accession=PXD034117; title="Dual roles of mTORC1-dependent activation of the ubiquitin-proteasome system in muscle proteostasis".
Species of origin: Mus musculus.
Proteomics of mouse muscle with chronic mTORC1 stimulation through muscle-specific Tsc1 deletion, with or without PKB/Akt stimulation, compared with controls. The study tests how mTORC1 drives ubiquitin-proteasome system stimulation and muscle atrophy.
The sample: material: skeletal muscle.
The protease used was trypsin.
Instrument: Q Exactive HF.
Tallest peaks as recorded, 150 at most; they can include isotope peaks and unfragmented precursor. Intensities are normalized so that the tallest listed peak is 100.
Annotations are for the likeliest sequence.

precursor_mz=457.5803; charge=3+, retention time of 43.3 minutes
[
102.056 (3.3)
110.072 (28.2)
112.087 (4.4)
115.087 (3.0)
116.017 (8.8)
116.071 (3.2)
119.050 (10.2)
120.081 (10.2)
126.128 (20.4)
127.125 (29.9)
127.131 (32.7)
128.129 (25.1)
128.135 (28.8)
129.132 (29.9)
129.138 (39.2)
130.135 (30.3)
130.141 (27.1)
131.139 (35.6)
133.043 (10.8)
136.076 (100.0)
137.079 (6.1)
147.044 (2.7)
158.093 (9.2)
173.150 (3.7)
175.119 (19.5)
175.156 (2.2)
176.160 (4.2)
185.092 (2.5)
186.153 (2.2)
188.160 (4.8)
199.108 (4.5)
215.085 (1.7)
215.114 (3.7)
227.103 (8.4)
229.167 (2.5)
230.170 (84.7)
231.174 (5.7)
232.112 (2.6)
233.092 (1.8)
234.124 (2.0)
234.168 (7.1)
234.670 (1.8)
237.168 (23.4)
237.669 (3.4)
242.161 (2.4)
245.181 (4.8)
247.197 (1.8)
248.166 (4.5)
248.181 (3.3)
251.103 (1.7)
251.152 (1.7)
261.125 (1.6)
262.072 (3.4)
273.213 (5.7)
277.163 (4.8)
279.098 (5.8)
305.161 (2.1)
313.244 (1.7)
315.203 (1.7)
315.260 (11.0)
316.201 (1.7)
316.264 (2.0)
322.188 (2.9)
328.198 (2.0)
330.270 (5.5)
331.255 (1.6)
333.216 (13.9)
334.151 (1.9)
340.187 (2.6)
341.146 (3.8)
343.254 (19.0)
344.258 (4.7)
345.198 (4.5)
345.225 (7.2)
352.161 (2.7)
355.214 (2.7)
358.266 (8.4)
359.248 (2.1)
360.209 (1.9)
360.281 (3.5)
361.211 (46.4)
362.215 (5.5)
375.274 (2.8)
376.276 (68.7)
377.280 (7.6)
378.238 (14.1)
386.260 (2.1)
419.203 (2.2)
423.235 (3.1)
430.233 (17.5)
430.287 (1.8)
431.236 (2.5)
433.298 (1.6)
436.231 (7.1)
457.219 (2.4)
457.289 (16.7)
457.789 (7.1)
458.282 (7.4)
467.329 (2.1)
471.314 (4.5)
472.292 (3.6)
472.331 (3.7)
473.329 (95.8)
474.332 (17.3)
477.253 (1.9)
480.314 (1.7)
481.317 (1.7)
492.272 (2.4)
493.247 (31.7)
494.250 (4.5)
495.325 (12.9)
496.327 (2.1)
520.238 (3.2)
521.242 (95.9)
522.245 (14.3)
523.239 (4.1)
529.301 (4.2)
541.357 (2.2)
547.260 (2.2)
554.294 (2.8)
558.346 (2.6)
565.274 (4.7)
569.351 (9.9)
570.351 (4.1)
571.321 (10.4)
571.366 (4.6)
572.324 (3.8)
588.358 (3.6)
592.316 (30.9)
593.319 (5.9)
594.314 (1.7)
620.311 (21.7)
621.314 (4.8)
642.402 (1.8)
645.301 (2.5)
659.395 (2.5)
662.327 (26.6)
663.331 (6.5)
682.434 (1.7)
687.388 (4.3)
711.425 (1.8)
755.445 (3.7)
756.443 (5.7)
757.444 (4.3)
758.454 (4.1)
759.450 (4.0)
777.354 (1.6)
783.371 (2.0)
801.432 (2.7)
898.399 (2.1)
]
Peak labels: y_1 +K[+229.1629] 376.28, y_2 +P 473.33, y_2++ 237.17, y_3 +D 588.36, b_1 +[+229.1629]-M 361.21, b_2 +C[+57.0215] 521.24, b_3 +V 620.31, b_4 +Y 783.37, b_5 +D 898.40, y_1-H2O 358.27, y_1-NH3 359.25, a_1 333.22, a_2 493.25, a_3 592.32, YD-CO internal 251.10, YD internal 279.10, imm(C(cam)) 133.04, imm(Y) 136.08, cleaved tag 230.17, reporter 126.13, reporter 127.13, reporter 127.13, reporter 128.13, reporter 128.14, reporter 129.13, reporter 129.14, reporter 130.14, reporter 130.14, reporter 131.14, imm(Y) 13C 137.08, cleaved tag 13C 231.17, y_2++ 13C 237.67, b_1 13C 362.22, y_1 13C 377.28, y_2 13C 474.33, a_2 13C 494.25, b_2 13C 522.25, a_3 13C 593.32, b_3 13C 621.31
Best hit: [+229.1629]-MC[+57.0215]VYDPK[+229.1629]
Confidence: very strong
Modifications: a TMT 6/10/11-plex tag on the N-terminus, carbamidomethylation on C2 and a TMT 6/10/11-plex tag on K7 | Monoisotopic mass: 1369.7140 Da | Mass error: +3.7 ppm | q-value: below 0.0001 | Protein: Kelch-like protein 40 (Klhl40, Q9D783) | Residues: 480-486 | Taxon: Mus musculus | Stretches of unproven order: none